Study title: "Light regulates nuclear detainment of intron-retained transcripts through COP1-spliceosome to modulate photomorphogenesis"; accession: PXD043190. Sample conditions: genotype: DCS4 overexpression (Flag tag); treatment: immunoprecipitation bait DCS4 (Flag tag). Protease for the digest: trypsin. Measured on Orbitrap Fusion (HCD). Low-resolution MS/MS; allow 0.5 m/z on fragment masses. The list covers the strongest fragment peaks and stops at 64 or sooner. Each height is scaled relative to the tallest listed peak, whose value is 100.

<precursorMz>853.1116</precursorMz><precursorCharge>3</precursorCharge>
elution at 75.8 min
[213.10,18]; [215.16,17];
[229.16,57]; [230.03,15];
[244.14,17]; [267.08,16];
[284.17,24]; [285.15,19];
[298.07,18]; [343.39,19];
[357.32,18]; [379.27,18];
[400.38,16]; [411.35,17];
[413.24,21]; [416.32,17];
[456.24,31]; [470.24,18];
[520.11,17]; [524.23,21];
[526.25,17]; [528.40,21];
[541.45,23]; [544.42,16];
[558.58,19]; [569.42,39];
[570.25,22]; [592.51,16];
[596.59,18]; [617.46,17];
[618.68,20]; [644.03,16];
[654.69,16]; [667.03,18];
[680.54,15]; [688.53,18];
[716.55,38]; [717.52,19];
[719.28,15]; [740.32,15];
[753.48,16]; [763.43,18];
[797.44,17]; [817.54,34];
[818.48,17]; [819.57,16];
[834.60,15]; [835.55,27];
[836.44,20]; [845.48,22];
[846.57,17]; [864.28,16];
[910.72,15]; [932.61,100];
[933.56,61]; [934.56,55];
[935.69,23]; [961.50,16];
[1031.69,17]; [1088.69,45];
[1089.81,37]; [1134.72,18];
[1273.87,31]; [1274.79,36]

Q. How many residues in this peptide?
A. Its length is 24 residues.

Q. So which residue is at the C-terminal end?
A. It is leucine or isoleucine (L/I).

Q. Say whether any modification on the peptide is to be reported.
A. No.

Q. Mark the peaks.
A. y2 +PL at 229.16, y4 +PS at 413.24, y6 +FR at 716.55, y7 +E at 845.48, y8 +S at 932.61, y9 +V at 1031.69, y10 +G at 1088.69, y12 +GQ at 1273.87, b2 +LV at 213.10, b4 +DQ at 456.24, b7 +LPS at 753.48, b8-18 at 834.60, b8-17 at 835.55, a5 at 541.45, y5 or b5 at 569.42, y6 isotope at 717.52, y8 isotope at 933.56, y10 isotope at 1089.81

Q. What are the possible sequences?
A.
  LVDQLPSVFGEVGQGVSEFRPSPL (confidence 0.99)

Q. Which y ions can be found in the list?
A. y2, y4, y6, y7, y8, y9, y10 and y12.

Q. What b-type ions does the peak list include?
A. b2, b4 and b7.